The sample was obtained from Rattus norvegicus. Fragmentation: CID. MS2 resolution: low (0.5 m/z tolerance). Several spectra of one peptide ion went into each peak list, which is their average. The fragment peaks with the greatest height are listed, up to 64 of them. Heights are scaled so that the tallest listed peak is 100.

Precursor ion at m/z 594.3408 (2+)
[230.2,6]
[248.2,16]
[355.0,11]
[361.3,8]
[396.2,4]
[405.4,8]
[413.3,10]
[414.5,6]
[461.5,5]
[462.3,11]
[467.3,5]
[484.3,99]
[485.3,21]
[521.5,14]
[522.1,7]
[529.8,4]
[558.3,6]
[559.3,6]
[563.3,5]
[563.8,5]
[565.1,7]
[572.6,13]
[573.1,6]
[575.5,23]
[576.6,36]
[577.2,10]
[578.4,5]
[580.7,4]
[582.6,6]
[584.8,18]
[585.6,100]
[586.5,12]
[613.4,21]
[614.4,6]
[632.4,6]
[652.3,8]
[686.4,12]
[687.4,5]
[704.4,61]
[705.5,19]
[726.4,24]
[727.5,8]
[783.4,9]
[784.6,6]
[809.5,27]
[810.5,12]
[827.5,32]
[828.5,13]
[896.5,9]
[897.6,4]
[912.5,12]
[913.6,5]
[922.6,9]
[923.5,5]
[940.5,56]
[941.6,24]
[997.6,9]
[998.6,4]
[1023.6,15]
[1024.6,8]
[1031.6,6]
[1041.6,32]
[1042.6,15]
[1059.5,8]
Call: QPNGSKSKLTK
Estimated probability: 99%
PTMs: none
Formula: C50H90N16O17
Calculated mass: 1186.6670 Da
Matched intensity: 65%
Bonds covered: 5 of 10
Order taken from the database: Q1-S5, S7-K8
What each peak is: 230.2 y2-H2O, 248.2 y2, 361.3 y3, 467.3 b5-NH3, 484.3 b5, 485.3 b5 isotope, 521.5 b10 2+ or y10-H2O 2+, 558.3 y5-H2O, 576.6 y5, 585.6 prec-H2O 2+, 686.4 y6-H2O, 704.4 y6, 705.5 y6 isotope, 809.5 b8-H2O, 810.5 b8-H2O isotope, 827.5 b8, 828.5 b8 isotope, 922.6 b9-H2O, 940.5 b9, 941.6 b9 isotope, 1023.6 b10-H2O, 1041.6 b10, 1042.6 b10 isotope